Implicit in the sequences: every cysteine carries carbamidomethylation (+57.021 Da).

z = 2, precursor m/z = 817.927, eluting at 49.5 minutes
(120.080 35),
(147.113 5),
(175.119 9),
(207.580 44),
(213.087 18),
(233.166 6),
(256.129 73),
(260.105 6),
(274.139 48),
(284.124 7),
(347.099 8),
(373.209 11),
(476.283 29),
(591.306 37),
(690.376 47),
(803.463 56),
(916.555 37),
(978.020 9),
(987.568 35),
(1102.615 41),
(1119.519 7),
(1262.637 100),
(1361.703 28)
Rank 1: SSVVCDALLVDTISR 0.99
Elemental formula: C68H119N19O25S
Theoretical neutral mass: 1633.8345 Da
Matched intensity: 81%
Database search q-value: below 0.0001
Observed mass: 1633.839 Da
What each peak is: 175.12 -> y1; 256.13 -> b3-18; 260.11 -> int VC; 274.14 -> b3; 347.10 -> int CDA; 373.21 -> b4; 476.28 -> y4; 591.31 -> y5; 690.38 -> y6; 803.46 -> y7; 916.56 -> y8; 987.57 -> y9; 1102.62 -> y10; 1262.64 -> y11; 1361.70 -> y12

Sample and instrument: Biological source: Amycolatopsis mediterranei S699. Experimental condition: material: cells. Proteolytic enzyme: trypsin. The mass spectrometer was Q Exactive.